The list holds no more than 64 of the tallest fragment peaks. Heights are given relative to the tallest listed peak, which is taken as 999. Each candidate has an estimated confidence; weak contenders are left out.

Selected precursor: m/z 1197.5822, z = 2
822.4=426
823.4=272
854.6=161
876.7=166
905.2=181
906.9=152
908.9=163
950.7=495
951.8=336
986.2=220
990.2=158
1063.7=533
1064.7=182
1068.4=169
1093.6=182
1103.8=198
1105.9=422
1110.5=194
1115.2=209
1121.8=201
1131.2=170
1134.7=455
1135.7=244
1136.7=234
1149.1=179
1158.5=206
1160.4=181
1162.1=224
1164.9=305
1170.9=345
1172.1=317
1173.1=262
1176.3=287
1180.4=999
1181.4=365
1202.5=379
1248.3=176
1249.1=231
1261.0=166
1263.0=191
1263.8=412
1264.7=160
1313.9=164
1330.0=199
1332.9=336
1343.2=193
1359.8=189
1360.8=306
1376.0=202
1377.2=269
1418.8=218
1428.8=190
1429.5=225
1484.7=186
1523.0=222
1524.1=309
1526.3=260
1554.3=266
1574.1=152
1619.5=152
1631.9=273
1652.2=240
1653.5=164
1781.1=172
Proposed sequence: SVGELEQEFLQALQSFYYDK (90%)
Mass error: +3.0 ppm; Measured neutral mass: 2393.150 Da; Residues the ladder does not order: S1-Q7, S15-K20
What each peak is:
- y_6, 822.4
- y_6+i, 823.4
- b_8-18, 854.6
- y_7, 950.7
- y_7+i, 951.8
- y_8, 1063.7
- y_8+i, 1064.7
- y_9, 1134.7
- y_9+i, 1135.7
- b_11, 1261.0
- y_10, 1263.0
- b_12-18, 1313.9
- y_11, 1376.0
- y_12, 1523.0
- y_13, 1652.2

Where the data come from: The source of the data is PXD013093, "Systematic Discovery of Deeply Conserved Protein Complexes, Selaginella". The sample was taken from Selaginella moellendorffii. Conditions of this sample: run type: fraction series; material: green tissue; extract: native protein extract, size exclusion chromatography; fraction: SEC fraction 04. Protease: trypsin. The instrument used was Orbitrap Fusion Lumos. Fragments were measured at unit resolution, so match them within 0.5 m/z.